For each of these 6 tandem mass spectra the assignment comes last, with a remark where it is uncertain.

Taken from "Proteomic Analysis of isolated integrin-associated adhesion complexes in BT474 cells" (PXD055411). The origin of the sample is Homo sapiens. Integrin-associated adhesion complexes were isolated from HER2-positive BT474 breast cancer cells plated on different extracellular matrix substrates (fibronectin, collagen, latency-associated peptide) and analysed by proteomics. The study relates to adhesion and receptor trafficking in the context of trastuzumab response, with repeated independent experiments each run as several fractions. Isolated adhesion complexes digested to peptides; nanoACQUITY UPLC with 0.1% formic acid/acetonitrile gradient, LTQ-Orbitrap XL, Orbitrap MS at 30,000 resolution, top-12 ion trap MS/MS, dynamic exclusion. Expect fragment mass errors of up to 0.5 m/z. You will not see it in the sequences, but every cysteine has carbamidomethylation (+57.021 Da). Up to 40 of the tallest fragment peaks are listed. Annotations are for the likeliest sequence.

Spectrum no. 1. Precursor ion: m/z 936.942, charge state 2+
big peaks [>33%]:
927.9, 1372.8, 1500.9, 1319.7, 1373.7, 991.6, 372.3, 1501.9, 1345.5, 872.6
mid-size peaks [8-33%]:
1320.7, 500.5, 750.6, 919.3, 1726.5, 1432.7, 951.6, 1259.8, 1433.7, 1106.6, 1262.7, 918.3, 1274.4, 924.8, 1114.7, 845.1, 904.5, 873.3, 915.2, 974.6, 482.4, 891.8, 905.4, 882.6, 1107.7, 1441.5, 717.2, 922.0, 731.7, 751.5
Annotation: nothing assigned
Candidate: no reliable match

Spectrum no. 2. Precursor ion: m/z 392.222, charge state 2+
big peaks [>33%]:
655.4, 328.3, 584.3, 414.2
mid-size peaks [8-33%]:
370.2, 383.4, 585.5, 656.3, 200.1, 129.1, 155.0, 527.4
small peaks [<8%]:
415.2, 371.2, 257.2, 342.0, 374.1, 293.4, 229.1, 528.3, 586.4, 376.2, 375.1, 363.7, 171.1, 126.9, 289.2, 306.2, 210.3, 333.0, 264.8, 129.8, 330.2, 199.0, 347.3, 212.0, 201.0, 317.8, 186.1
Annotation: 655.4 [y7]; 328.3 [y7^2]; 584.3 [y6]; 414.2 [y4]; 370.2 [b4]; 383.4 [precursor-H2O^2]; 585.5 [y6+i]; 656.3 [y7+i]; 200.1 [b2]; 129.1 [y1-H2O]; 527.4 [y5]; 415.2 [y4+i]; 371.2 [b4+i]; 257.2 [b3]; 229.1 [a3]; 528.3 [y5+i]
Candidate: KAGP[Oxidation]PP[Oxidation]GK
Chance of being right: 0.50
Also possible: KAGP[Oxidation]P[Oxidation]PGK 0.50

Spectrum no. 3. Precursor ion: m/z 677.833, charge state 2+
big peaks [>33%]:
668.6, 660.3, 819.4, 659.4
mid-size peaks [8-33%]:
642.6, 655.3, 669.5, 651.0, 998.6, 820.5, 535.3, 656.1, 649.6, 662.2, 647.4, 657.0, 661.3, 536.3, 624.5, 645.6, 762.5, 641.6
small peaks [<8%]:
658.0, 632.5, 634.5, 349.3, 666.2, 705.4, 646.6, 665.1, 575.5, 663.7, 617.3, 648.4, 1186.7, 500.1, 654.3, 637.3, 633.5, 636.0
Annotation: 668.6 [precursor-H2O^2]; 819.4 [y9]; 642.6 [y13^2]; 535.3 [y5]; 762.5 [y8]; 632.5 [b7-H2O]; 349.3 [y3]; 705.4 [y7]
Candidate: AP[Oxidation]STYGGGLSVSSR
Chance of being right: 0.99
Monoisotopic mass: 1353.6525 Da; Order not shown by the fragments: P2-Y5, G8-L9, S10-V11, S12-R14

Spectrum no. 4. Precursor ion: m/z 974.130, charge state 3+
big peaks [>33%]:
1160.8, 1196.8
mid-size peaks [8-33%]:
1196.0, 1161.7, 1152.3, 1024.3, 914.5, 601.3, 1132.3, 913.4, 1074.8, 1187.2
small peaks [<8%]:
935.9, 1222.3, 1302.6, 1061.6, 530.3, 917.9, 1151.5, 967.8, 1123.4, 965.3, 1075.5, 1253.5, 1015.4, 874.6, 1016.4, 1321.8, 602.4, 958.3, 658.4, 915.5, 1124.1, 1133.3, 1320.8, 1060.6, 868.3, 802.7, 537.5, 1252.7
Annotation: nothing assigned
Candidate: no confident match

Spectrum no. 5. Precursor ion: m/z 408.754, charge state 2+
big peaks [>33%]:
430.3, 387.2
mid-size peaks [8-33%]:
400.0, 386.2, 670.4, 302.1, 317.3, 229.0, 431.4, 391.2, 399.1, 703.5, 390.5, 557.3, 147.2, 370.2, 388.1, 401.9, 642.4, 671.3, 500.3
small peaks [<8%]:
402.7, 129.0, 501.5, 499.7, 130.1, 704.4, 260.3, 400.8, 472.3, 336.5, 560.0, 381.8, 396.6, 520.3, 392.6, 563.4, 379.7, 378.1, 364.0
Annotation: 430.3 [y4]; 387.2 [b3]; 400.0 [precursor-H2O^2]; 670.4 [b6]; 431.4 [y4+i]; 703.5 [y6]; 557.3 [b5]; 147.2 [y1]; 370.2 [b3-NH3]; 388.1 [b3+i]; 671.3 [b6+i]; 129.0 [y1-H2O]; 704.4 [y6+i]; 260.3 [y2]
Candidate: ICLAVLK
Chance of being right: 0.90
Monoisotopic mass: 815.4939 Da; Order not shown by the fragments: C2-L3, A4-V5

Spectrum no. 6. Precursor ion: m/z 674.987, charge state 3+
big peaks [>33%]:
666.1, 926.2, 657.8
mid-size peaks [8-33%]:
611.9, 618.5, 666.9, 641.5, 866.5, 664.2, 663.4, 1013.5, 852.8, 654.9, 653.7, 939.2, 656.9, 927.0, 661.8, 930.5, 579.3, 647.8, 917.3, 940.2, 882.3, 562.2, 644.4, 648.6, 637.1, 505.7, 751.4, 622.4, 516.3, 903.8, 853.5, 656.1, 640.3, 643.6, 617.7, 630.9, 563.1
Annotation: 926.2 [y15^2]; 866.5 [y7]; 664.2 [b6]; 1013.5 [y8]; 852.8 [y14^2]; 939.2 [b16^2]; 579.3 [b10^2]; 882.3 [b8]; 637.1 [b11^2]; 505.7 [b9^2]; 751.4 [y6]; 622.4 [y5]
Candidate: TAM[Oxidation]TDKFAQFDEYQLAK
Chance of being right: 0.99
Monoisotopic mass: 2021.9404 Da; Order not shown by the fragments: T1-A2, T4-K6, F7-A8, Y13-A16